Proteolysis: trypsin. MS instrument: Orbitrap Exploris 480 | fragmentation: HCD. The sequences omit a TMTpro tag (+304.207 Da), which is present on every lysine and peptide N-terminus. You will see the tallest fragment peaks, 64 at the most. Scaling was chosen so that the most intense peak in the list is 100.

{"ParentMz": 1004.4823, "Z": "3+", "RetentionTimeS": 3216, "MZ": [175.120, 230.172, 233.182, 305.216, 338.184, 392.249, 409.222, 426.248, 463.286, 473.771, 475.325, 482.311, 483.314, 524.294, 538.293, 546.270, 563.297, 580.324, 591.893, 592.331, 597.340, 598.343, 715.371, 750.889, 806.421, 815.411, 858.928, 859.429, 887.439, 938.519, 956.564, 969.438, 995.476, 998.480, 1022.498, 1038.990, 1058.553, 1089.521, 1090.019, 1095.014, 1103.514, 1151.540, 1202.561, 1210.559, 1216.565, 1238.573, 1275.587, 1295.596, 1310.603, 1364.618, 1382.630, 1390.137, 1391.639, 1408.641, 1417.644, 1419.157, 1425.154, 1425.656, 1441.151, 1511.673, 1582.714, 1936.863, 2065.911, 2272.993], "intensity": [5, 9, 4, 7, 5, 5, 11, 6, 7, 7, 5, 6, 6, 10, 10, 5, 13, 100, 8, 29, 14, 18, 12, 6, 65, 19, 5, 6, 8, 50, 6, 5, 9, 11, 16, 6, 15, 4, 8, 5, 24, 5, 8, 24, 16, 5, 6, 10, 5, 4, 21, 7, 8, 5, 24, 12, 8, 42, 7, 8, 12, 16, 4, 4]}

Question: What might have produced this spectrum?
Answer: {"SAEPTREPGAEAESGSESEPEPGPGPR": 0.99}

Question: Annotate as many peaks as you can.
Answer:
y6 580.324
y8 806.421
b3 592.331
y24 2+ 1210.559
b19 2+ 1103.514
y14 1382.630
b13 2+ 815.411
b21 2+ 1216.565
y10 1022.498
y20 1936.863
b7-NH3 1058.553
y6-NH3 563.297
b11 2+ 715.371
b26 2+ 1419.157
y16 1582.714
precursor-H2O 3+ 998.480
y4-NH3 409.222
y13 1295.596
b7 2+ 538.293
b17 2+ 995.476
b15 2+ 887.439
y15 1511.673
b6 2+ 473.771
b2 463.286
tag ion 305.216
b14 2+ isotope 859.429
y4 426.248
b18 2+ 1038.990
b12 2+ 750.889
y1 175.120
y11 1151.540
y12 1238.573
b14 2+ 858.928
b1 392.249
y26 2+ 1310.603
y21 2065.911
y14-H2O 1364.618

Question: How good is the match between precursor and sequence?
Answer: The deviation from the calculated m/z of 1004.4765 is +5.8 ppm.

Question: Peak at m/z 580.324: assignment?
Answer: The m/z 580.324 peak is y6, meaning the last 6 residues (PGPGPR), charge 1+.